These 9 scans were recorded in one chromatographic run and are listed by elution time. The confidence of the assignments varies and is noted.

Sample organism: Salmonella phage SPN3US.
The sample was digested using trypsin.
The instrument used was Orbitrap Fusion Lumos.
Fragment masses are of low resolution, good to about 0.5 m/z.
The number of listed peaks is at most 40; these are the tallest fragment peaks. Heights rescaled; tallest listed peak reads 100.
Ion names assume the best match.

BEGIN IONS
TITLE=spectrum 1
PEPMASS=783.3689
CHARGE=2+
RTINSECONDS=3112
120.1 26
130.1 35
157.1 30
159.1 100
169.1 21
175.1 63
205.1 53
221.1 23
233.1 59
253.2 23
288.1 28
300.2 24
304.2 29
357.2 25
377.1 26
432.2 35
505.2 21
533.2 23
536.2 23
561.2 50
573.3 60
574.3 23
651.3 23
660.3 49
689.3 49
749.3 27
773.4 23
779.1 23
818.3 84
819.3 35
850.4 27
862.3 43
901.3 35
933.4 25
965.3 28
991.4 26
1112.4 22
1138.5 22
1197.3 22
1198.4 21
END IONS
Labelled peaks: 175.1 y1; 377.1 y3; 573.3 y5; 660.3 y6; 773.4 y7; 233.1 b2; 157.1 y1-H2O; 205.1 a2; 574.3 y5 isotope
Likeliest peptide: TMLEGNM[+15.9949]LSPVSDR (90%)
PTMs: oxidation on M7 | Theoretical neutral mass: 1564.7225 Da | Precursor mass error: +0.5 ppm | Intensity explained: 28% | Taxon: Salmonella phage | Stretches of unproven order: T1-M2, L3-M7, P10-V11, S12-D13

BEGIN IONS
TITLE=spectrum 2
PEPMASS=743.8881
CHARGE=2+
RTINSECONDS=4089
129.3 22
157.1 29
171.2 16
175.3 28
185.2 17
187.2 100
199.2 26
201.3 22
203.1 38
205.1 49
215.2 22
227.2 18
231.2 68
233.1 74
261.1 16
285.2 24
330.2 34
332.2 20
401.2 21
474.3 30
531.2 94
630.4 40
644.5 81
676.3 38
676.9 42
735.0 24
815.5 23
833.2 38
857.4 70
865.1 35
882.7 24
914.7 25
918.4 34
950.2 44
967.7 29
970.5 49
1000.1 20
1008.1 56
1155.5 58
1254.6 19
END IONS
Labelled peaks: 175.3 y1; 474.3 y4; 531.2 y5; 857.4 y8; 970.5 y9; 1155.5 y11; 1254.6 y12; 233.1 b2; 332.2 b3; 157.1 y1-H2O; 215.2 b2-H2O; 205.1 a2; 630.4 y6 or b6; 735.0 parent-H2O++
Likeliest peptide: TMVGQLLNVGPSDR (99%)
PTMs: none | Theoretical neutral mass: 1485.7610 Da | Precursor mass error: +0.5 ppm | Intensity explained: 40% | Stretches of unproven order: T1-M2, G4-Q5, L7-V9, P11-D13

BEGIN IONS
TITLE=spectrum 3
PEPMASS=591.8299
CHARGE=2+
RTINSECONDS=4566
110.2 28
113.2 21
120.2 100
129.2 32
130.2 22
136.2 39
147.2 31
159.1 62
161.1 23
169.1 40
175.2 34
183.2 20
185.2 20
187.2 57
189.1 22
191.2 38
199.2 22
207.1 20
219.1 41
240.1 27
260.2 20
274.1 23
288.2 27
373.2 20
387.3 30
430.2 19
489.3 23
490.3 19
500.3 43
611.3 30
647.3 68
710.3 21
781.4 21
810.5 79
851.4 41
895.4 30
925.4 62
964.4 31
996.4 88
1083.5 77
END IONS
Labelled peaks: 175.2 y1; 288.2 y2; 387.3 y3; 500.3 y4; 647.3 y5; 810.5 y6; 925.4 y7; 996.4 y8; 1083.5 y9; 187.2 b2; 373.2 b4; 895.4 b8; 169.1 b2-H2O; 240.1 b3-H2O; 159.1 a2; 120.2 immonium F; 136.2 immonium Y
Likeliest peptide: VSADYFLVLR (99%)
PTMs: none | Theoretical neutral mass: 1181.6445 Da | Precursor mass error: +0.7 ppm | Intensity explained: 60% | Taxon: Salmonella phage | Stretches of unproven order: none

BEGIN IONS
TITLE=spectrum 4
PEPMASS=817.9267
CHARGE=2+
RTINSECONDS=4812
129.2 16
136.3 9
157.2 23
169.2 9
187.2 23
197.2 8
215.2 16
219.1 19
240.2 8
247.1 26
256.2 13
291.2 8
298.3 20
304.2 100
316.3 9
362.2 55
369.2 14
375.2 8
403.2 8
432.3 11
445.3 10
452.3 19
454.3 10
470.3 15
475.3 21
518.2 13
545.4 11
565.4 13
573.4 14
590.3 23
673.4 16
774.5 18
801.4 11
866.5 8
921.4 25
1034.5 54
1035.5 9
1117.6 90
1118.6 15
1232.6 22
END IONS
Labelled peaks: 432.3 y4; 545.4 y5; 673.4 y7; 774.5 y8; 921.4 y9; 1117.6 y11; 1232.6 y12; 157.2 b2; 304.2 b3; 403.2 b4; 518.2 b5; 452.3 y9-H2O++; 375.2 a4; 129.2 a2 or y1-H2O; 1118.6 y11 isotope
Likeliest peptide: GVM[+15.9949]VDPVFTGAIDAVK (99%)
PTMs: oxidation on M3 | Theoretical neutral mass: 1633.8385 Da | Precursor mass error: +0.2 ppm | Intensity explained: 48% | Taxon: Salmonella phage | Stretches of unproven order: G1-V2, P6-V7, G10-A11, D13-K16

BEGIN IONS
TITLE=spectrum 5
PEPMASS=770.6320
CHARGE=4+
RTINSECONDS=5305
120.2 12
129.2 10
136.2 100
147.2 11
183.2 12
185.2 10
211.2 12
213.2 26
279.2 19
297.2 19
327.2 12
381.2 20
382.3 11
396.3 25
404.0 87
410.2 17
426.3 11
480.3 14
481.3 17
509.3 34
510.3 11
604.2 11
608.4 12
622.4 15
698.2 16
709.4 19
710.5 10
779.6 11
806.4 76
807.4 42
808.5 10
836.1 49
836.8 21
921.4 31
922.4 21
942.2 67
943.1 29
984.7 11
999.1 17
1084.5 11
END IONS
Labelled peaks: 147.2 y1; 381.2 y3; 480.3 y4; 608.4 y5; 709.4 y6; 806.4 y7; 404.0 y7++; 921.4 y8; 1084.5 y9; 211.2 b2; 410.2 b5; 509.3 b6; 622.4 b7; 698.2 b13++; 836.1 b15++; 942.2 b17++; 129.2 y1-H2O; 183.2 a2; 481.3 a6; 120.2 immonium F; 136.2 immonium Y; 510.3 b6 isotope; 710.5 y6 isotope; 807.4 y7 isotope; 922.4 y8 isotope
Likeliest peptide: LPAGAVITYNEQHFEPDIYDPTQVSFK (99%)
PTMs: none | Theoretical neutral mass: 3078.4975 Da | Precursor mass error: +0.5 ppm | Intensity explained: 75% | Taxon: Salmonella phage | Stretches of unproven order: L1-P2, A3-A5, T8-H13, F14-E15, P16-D17, S25-F26

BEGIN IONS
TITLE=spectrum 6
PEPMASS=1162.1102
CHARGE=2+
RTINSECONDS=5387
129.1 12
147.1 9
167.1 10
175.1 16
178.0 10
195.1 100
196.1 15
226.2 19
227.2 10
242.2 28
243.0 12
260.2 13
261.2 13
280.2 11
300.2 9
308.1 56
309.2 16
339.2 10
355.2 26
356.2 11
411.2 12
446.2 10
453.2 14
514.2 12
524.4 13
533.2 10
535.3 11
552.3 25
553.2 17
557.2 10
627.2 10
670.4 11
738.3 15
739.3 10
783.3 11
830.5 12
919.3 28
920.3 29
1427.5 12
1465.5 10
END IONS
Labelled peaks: 147.1 y1; 260.2 y2; 446.2 y4; 738.3 y6; 195.1 b2; 308.1 b3; 533.2 b6; 129.1 y1-H2O; 242.2 y2-H2O; 557.2 y5-H2O; 167.1 a2; 280.2 a3
Likeliest peptide: GHIPGALNVPWTELVYEGELK via the M+1 peak (60%); alternatively IQLLEGELPSPINPPSGC[+57.0215]VFR (30%)

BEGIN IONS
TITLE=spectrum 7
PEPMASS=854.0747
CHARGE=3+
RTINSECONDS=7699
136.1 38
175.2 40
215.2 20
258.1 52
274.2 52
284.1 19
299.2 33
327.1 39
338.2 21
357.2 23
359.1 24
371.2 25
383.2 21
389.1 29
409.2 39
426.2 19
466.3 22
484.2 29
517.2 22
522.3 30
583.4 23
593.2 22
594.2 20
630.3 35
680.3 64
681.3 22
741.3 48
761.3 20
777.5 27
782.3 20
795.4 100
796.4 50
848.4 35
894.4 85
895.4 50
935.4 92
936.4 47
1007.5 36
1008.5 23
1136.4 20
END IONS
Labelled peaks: 175.2 y1; 338.2 y2; 409.2 y3; 522.3 y4; 593.2 y5; 680.3 y6; 795.4 y7; 894.4 y8; 1007.5 y9; 1136.4 y10; 299.2 b4; 583.4 b11++; 777.5 b14++; 848.4 parent-H2O+++; 136.1 immonium Y; 681.3 y6 isotope; 796.4 y7 isotope; 895.4 y8 isotope; 1008.5 y9 isotope
Likeliest peptide: SGPGEDFYLQAMQELVDSALAYR (99%)
PTMs: none | Theoretical neutral mass: 2559.1952 Da | Precursor mass error: +2.8 ppm | Intensity explained: 53% | Stretches of unproven order: S1-G4, E5-A11, M12-Q13

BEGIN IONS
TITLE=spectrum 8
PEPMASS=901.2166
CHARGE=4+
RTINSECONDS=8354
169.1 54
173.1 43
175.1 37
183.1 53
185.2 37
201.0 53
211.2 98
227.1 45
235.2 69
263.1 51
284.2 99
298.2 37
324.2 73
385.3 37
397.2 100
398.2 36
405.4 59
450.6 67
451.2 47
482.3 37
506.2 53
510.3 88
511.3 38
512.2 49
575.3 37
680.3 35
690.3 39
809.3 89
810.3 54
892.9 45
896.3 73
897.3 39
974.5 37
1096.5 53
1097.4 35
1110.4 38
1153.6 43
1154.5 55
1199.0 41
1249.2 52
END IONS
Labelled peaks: 175.1 y1; 512.2 y4; 809.3 y7; 896.3 y8; 1110.4 y10; 1154.5 y21++; 284.2 b3; 397.2 b4; 510.3 b5; 398.2 b4 isotope; 511.3 b5 isotope; 810.3 y7 isotope; 897.3 y8 isotope
Likeliest peptide: DAPLLIAVTVLTSMETSDLHDLGVTLSPAEHAER (90%)
PTMs: none | Theoretical neutral mass: 3600.8345 Da | Precursor mass error: +0.8 ppm | Intensity explained: 37% | Stretches of unproven order: D1-P3, I6-S13, M14-V24, T25-L26, P28-E30, H31-E33

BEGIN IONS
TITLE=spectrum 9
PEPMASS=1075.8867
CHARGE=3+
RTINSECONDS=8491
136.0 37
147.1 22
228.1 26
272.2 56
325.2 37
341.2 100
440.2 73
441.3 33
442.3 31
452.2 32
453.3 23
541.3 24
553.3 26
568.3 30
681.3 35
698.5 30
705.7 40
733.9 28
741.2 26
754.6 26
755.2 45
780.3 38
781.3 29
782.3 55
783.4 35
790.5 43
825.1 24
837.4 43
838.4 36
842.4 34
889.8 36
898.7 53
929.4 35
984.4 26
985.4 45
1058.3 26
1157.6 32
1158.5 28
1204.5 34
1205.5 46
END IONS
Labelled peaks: 147.1 y1; 452.2 y4; 837.4 y8; 984.4 y9; 1204.5 y11; 325.2 b3; 705.7 b12++; 755.2 b13++; 790.5 b14++; 898.7 b16++; 825.1 b15-H2O++; 780.3 y7 or y14++; 136.0 immonium Y
Likeliest peptide: IPNLLNFHQMSNVASELIGYFGSLQSAFK (90%)
PTMs: none | Theoretical neutral mass: 3224.6329 Da | Precursor mass error: +1.7 ppm | Intensity explained: 32% | Taxon: Salmonella phage | Stretches of unproven order: I1-N3, L4-N12, S15-E16, G19-Y20, G22-Q25, S26-F28